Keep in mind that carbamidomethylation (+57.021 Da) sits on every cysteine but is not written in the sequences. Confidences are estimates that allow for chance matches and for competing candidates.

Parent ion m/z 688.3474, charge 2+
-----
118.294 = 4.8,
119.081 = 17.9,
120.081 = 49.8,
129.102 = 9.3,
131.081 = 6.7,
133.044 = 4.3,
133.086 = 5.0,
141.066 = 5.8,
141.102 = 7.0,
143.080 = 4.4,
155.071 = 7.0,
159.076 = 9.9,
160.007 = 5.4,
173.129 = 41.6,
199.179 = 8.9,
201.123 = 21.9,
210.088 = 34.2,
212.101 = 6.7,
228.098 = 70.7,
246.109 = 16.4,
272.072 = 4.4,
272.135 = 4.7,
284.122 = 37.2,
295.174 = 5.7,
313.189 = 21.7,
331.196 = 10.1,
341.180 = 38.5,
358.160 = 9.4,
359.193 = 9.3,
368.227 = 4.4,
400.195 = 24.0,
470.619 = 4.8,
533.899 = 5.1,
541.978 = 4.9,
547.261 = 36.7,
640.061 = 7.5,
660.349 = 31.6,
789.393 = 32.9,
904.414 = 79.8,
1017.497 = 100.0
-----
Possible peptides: {"ASSIIDELFQD[Dehydrated]R": "probable"}
Molecular formula: C60H94N16O21
Intensity explained: 74%
Backbone bonds with an ion: 9 of 11
Source protein: Clusterin (CLU, P10909)
Protein positions: 183-194
Taxon: Homo sapiens
Measured neutral mass: 1374.680 Da
Explained peaks: 120.081 is imm F; 131.081 is a2; 141.066 is b2-H2O; 159.076 is b2; 173.129 is SI-CO internal; 201.123 is SI internal; 228.098 is b3-H2O; 246.109 is b3; 272.135 is y2; 331.196 is a4; 341.180 is b4-H2O; 358.160 is IDE internal; 359.193 is b4; 400.195 is y3; 547.261 is y4; 660.349 is y5; 789.393 is y6; 904.414 is y7; 1017.497 is y8

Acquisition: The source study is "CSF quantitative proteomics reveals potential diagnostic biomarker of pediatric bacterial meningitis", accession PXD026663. Sample species: Homo sapiens. The sample: material: cerebrospinal fluid. The proteins were cleaved with trypsin. Run on Q Exactive. Note that fragments of known charge are reported as if singly charged.